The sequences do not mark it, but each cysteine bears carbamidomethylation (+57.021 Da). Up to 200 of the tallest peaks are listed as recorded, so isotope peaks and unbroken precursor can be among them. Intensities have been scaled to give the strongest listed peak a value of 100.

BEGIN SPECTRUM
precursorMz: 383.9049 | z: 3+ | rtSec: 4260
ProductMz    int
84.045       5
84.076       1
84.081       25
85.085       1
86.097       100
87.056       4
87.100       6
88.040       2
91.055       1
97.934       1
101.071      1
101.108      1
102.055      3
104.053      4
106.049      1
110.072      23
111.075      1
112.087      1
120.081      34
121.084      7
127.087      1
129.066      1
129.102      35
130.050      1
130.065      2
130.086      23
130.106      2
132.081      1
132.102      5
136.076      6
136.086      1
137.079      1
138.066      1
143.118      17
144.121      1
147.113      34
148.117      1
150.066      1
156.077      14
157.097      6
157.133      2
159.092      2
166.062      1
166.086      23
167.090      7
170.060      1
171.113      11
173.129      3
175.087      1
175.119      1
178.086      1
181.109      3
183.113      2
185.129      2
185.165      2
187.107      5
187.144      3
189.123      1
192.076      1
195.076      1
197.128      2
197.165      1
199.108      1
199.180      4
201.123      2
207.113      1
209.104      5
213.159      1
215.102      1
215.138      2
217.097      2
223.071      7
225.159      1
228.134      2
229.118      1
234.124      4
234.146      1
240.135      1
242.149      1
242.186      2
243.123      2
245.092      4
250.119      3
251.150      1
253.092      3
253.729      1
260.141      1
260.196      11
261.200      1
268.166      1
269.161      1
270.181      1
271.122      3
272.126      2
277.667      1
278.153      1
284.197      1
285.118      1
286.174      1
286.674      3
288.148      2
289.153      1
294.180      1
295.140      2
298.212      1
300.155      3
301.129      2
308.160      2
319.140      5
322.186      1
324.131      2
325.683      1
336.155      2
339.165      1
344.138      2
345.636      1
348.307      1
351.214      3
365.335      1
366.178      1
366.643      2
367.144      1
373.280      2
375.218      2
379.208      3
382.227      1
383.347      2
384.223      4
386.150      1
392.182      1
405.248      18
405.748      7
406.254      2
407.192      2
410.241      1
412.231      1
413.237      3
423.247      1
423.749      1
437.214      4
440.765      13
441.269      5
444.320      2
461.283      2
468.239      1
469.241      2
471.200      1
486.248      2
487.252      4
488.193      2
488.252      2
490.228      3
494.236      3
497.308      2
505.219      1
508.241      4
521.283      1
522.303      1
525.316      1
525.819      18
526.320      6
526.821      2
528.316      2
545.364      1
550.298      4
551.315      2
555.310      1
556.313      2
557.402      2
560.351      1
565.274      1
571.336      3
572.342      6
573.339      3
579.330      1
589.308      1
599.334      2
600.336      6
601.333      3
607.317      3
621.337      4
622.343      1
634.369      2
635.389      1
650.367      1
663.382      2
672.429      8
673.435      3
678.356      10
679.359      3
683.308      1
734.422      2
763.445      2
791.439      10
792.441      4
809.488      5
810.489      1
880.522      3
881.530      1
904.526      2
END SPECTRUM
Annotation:
| m/z | ion |
|---|---|
| 147.113 | y1 +K |
| 260.196 | y2 +I |
| 373.280 | y3 +L |
| 187.144 | y3²⁺ |
| 444.320 | y4 +A |
| 557.402 | y5 +I |
| 672.429 | y6 +D |
| 809.488 | y7 +H |
| 405.248 | y7²⁺ |
| 880.522 | y8 +A |
| 440.765 | y8²⁺ |
| 294.180 | y8³⁺ |
| 497.308 | y9²⁺ +L |
| 525.819 | y10²⁺ +G |
| 157.097 | b2 +VG |
| 270.181 | b3 +L |
| 130.086 | y1-NH3 |
| 288.148 | b6-H2O²⁺ |
| 129.102 | a2 |
| 242.186 | a3 |
| 143.118 | internal GL-CO |
| 157.133 | internal LA-CO |
| 171.113 | internal GL |
| 181.109 | internal AH-CO |
| 185.129 | internal LA |
| 201.123 | internal DI-CO |
| 209.104 | internal AH |
| 229.118 | internal DI |
| 242.149 | internal GLA |
| 253.092 | internal HD |
| 298.212 | internal IAL |
| 300.155 | internal DIA |
| 322.186 | internal LAH |
| 324.131 | internal AHD |
| 366.178 | internal HDI |
| 379.208 | internal GLAH |
| 413.237 | internal DIAL |
| 437.214 | internal LAHD |
| 84.081 | immonium K-NH3 |
| 86.097 | immonium L/I |
| 88.040 | immonium D |
| 101.108 | immonium K |
| 110.072 | immonium H |
| 85.085 | immonium K-NH3+i |
| 87.100 | immonium L/I+i |
| 111.075 | immonium H+i |
| 144.121 | internal GL-CO+i |
| 148.117 | y1+i |
| 261.200 | y2+i |
| 405.748 | y7²⁺+i |
| 441.269 | y8²⁺+i |
| 526.320 | y10²⁺+i |
| 526.821 | y10²⁺+2i |
| 673.435 | y6+i |
| 810.489 | y7+i |
| 881.530 | y8+i |
Candidates:
- VGLAHDIALIK (0.99)
Modified residues: none
Calculated monoisotopic mass: 1148.6917 Da
Error: +1.0 ppm
Matched intensity: 56%
Backbone bonds with an ion: 10 of 10
Source protein: Uncharacterized protein (NEMVEDRAFT_v1g170524, A7SGX2)
Species: Nematostella vectensis
Termini: one end was not made by the enzyme

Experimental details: The sample analysed here came from Nematostella vectensis. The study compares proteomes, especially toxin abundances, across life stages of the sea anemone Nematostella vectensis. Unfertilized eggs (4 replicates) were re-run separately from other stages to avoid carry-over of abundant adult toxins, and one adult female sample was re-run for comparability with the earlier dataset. Enzyme: trypsin. The peptide ions were fragmented by HCD; the mass spectrometer was Q Exactive.